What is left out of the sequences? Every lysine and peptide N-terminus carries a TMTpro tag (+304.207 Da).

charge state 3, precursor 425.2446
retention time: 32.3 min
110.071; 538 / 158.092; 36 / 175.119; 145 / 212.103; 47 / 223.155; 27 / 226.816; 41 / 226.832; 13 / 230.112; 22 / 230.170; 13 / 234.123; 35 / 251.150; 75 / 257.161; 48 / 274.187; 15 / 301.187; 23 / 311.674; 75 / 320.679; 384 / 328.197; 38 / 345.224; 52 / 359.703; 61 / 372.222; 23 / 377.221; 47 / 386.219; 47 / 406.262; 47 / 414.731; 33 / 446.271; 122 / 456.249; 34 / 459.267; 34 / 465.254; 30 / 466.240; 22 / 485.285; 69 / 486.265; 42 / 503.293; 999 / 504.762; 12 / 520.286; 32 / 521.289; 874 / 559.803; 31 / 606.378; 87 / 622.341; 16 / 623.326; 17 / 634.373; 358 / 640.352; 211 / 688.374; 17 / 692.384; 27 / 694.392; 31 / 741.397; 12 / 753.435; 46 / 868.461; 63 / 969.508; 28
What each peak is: {"175.119": "y_1", "274.187": "y_2", "345.224": "y_3", "446.271": "y_4", "503.293": "y_5", "640.352": "y_6", "320.679": "y_6 2+", "753.435": "y_7", "377.221": "y_7 2+", "868.461": "y_8", "406.262": "b_1", "521.289": "b_2", "634.373": "b_3", "386.219": "b_4 2+", "414.731": "b_5 2+", "465.254": "b_6 2+", "158.092": "y_1-NH3", "257.161": "y_2-NH3", "328.197": "y_3-NH3", "485.285": "y_5-H2O", "486.265": "y_5-NH3", "622.341": "y_6-H2O", "623.326": "y_6-NH3", "311.674": "y_6-H2O 2+", "456.249": "b_6-H2O 2+", "606.378": "a_3", "212.103": "int. GTA-H2O", "223.155": "int. LH-CO", "230.112": "int. GTA", "251.150": "int. LH", "110.071": "imm H"}
Suggested sequence: TDLHGTAVR (prob. 99%)
Mods: only the fixed ones | Formula: C48[13C]7H93N15[15N]2O17 | Error: +0.7 ppm | Cleavages seen: 8 of 8 | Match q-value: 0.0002 | Precursor neutral mass: 1272.712 Da | Residues the ladder does not order: none

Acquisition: The digest was prepared with trypsin. Mass spectrometer used: Orbitrap Fusion Lumos.